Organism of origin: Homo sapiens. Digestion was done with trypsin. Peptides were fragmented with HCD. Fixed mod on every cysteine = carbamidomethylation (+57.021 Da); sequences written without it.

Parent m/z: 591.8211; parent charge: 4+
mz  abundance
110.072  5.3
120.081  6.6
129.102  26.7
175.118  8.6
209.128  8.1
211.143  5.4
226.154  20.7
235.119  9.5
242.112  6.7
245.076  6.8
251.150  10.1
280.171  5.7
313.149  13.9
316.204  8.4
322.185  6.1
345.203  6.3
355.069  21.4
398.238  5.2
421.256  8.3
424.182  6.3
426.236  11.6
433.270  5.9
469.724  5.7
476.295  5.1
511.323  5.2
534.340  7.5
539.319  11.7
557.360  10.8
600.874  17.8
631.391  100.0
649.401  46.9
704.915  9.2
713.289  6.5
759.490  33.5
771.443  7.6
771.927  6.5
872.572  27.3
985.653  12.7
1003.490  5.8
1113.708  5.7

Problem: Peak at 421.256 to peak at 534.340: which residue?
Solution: A residue mass of 113.084, that of leucine or isoleucine (L/I), matches the observed gap of 113.084.

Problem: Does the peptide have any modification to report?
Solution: Yes, it is modified: oxidation on M5.

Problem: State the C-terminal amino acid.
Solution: Arginine (R)

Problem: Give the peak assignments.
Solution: 175.118 is y1 +R, 322.185 is y2 +F, 421.256 is y3 +V, 534.340 is y4 +L, 631.391 is y5 +P, 316.204 is y5++, 759.490 is y6 +K, 872.572 is y7 +L, 985.653 is y8 +L, 1113.708 is y10 +GA, 557.360 is y10++, 600.874 is y11++ +S, 649.401 is y12++ +P, 433.270 is y12+++, 771.443 is y14++ +DE, 226.154 is b2 +KP, 476.295 is b4 +HL, 469.724 is b8++, 704.915 is y13-H2O++, 209.128 is b2-NH3, 345.203 is b3-H2O, 211.143 is internal PL, 235.119 is internal PH, 242.112 is internal PSG, 245.076 is internal ED, 251.150 is internal HL, 313.149 is internal PSGA, 426.236 is internal PSGAL, 539.319 is internal PSGALL, 110.072 is immonium H, 120.081 is immonium F

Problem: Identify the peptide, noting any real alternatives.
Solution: KPHLM[+15.9949]AEDEPSGALLKPLVFR
Assignment confidence: 99%
Could also be: -

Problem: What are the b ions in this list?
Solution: b2, b4 and b8.